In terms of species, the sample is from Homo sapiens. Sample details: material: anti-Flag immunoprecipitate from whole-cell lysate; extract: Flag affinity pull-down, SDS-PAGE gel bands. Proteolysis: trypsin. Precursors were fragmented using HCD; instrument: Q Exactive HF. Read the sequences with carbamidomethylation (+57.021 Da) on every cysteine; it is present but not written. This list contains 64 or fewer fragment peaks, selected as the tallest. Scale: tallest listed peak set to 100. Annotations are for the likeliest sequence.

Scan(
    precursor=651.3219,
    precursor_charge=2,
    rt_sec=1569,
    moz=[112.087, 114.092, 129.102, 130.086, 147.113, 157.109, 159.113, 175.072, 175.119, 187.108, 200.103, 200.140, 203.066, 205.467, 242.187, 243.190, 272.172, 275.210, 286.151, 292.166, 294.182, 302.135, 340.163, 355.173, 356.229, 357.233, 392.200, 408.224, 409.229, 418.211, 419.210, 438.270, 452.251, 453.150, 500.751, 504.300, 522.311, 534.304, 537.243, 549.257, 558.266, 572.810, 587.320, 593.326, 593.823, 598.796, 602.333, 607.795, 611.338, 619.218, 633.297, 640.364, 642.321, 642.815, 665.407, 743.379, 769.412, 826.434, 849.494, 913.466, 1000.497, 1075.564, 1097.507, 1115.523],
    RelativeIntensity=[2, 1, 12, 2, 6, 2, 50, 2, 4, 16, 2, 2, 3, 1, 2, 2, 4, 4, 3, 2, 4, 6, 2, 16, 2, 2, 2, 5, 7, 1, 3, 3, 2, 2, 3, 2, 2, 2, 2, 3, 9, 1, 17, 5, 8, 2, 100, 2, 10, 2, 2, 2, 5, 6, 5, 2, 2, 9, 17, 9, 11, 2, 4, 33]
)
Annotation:
y1 147.113
y2 275.210
y3 438.270
y5 640.364
y6 769.412
y7 826.434
y8 913.466
y9 1000.497
y9^2 500.751
y10 1115.523
y10^2 558.266
y11^2 607.795
b2 187.108
b3 302.135
y1-H2O 129.102
y1-NH3 130.086
y10-H2O 1097.507
y10-H2O^2 549.257
y11-H2O^2 598.796
a2 159.113
First choice: SVDSSGETTYKK
Posterior probability: 90%
Theoretical neutral mass: 1300.6147 Da
Error: +11.2 ppm
Explained intensity: 41%
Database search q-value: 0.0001
Measured neutral mass: 1300.629 Da
Stretches of unproven order: none